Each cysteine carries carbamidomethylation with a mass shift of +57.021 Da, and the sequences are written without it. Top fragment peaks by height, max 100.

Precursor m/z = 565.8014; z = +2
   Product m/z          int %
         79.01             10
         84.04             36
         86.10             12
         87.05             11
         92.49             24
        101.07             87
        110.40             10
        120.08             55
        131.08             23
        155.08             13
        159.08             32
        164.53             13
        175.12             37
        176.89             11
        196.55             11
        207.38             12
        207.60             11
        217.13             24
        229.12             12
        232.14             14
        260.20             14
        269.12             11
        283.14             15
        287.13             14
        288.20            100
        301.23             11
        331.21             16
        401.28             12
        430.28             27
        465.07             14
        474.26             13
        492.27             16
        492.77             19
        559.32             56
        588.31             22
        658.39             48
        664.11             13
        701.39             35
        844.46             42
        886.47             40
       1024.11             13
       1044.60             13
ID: SAQWVEVVGR (99%)
Modified residues: none; Error: +0.2 ppm; Precursor neutral mass: 1129.588 Da; Order not shown by the fragments: S1-A2
Peak annotations:
  175.12 y1
  232.14 y2
  331.21 y3
  430.28 y4
  559.32 y5
  658.39 y6
  844.46 y7
  159.08 b2
  287.13 b3
  269.12 b3-18
  131.08 a2
  84.04 Imm-E-18
  101.07 Imm-Q

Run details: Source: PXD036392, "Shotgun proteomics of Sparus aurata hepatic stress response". The sample was obtained from Sparus aurata. For digestion, trypsin was used. Data were collected on Q Exactive.